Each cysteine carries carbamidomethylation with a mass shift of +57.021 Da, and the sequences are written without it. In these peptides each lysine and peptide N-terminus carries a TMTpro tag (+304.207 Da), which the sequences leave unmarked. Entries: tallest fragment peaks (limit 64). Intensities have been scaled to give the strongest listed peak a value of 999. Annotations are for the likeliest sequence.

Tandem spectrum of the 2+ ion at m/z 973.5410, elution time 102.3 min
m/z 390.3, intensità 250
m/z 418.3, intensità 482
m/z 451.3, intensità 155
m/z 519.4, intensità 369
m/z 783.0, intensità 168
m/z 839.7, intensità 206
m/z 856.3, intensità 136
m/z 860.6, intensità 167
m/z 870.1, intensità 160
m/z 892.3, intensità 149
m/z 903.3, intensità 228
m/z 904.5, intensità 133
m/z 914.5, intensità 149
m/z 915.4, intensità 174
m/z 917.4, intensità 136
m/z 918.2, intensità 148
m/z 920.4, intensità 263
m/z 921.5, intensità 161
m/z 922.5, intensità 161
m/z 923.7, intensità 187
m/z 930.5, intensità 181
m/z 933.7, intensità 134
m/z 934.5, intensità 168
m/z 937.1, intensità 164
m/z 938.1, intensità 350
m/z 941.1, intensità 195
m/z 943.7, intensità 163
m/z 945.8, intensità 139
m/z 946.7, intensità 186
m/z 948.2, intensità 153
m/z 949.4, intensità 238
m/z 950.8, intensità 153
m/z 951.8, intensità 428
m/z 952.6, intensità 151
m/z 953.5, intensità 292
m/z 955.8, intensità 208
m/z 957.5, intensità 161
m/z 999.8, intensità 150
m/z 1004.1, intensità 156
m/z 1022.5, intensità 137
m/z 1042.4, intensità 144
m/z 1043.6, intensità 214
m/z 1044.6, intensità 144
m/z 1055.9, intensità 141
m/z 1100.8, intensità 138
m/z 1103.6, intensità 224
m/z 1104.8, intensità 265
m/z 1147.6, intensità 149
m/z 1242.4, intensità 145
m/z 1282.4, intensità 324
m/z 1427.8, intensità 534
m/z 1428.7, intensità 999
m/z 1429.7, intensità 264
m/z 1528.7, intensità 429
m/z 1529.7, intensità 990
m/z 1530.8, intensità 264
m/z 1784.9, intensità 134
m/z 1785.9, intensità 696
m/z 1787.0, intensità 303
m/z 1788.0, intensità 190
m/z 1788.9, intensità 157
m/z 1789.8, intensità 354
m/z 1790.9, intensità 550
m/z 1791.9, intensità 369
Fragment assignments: a1 (390.3); b1 (418.3); y3 (451.3); b2 (519.4); y7 (903.3); y7 iso1 (904.5); b6 (914.5); b7 (1043.6); b7 iso1 (1044.6); y9 (1103.6); y12 (1427.8); y13 (1528.7)
Best hit: ITPNLAEFAFSLYR
Conf.: 0.90
Modified residues: only the fixed ones
Molecular formula: C86[13C]7H141N19[15N]2O24
Cleavages seen: 6 of 13
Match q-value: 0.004
Protein match: Alpha-1-antitrypsin (SERPINA1, P01009)
Protein positions: 50-63
Protein's organism: Homo sapiens
Stretches of unproven order: P3-L5, F8-S11, L12-R14

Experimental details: The sample was prepared from Homo sapiens. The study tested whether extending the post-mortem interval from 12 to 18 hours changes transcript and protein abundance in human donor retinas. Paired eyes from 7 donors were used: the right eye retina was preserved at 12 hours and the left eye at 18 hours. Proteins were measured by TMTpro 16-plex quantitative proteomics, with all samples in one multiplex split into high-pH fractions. The sample: material: retina (macular punch inferior to fovea); mixed in multiplex: post-mortem interval 12 h and 18 h, 7 donors; fraction: high pH fraction 35% acetonitrile. The digest was prepared with trypsin. MS/MS on Orbitrap Eclipse, fragmentation by CID. Fragment masses are of low resolution, good to about 0.5 m/z.